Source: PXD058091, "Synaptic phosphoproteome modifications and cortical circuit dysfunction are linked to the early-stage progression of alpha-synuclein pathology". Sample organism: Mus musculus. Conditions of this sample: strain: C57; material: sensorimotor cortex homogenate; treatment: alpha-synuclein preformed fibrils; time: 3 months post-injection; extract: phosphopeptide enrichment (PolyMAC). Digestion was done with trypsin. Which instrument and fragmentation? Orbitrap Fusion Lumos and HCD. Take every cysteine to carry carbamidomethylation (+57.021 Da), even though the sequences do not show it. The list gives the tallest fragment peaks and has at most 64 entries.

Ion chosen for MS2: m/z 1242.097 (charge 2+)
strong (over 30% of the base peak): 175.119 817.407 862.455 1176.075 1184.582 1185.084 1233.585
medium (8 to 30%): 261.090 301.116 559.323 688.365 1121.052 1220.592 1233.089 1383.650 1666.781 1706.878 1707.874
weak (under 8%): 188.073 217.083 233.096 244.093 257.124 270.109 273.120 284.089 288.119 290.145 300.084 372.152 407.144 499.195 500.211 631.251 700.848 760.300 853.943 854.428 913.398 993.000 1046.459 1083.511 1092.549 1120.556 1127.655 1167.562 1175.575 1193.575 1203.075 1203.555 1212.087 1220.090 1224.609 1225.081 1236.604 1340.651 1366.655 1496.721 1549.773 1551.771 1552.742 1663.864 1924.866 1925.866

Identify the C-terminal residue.
Arginine, R.

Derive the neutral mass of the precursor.
The value is 2482.179 Da, the product of (m/z − 1.00728) and 2.

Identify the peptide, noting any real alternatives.
DQGAQMEPLLPTRNDEEAVVDR
Reliability: very high
Other possibilities: none close

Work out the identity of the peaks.
ion	m/z
y1	175.119
internal ME-CO	233.096
b2	244.093
internal QGA	257.124
internal ME	261.090
a3	273.120
b3-NH3	284.089
y2	290.145
b3	301.116
b4	372.152
b5	500.211
y5	559.323
b6	631.251
y6	688.365
y12^2	700.848
b7	760.300
y7	817.407
y15-NH3^2	853.943
y15^2	862.455
b10	1083.511
y20^2	1120.556
y20^2 isotope	1121.052
y21-H2O^2	1175.575
y21-NH3^2	1176.075
y21^2	1184.582
y21^2 isotope	1185.084
prec-H2O^2	1233.089
prec-NH3^2	1233.585
y12-NH3	1383.650
y13-NH3	1496.721
b14	1551.771
b15	1666.781
y15-NH3	1706.878
y15-NH3 isotope	1707.874
b17	1924.866
b17 isotope	1925.866

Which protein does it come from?
Sodium-driven chloride bicarbonate exchanger (Slc4a10, Q5DTL9), residues 5 to 26.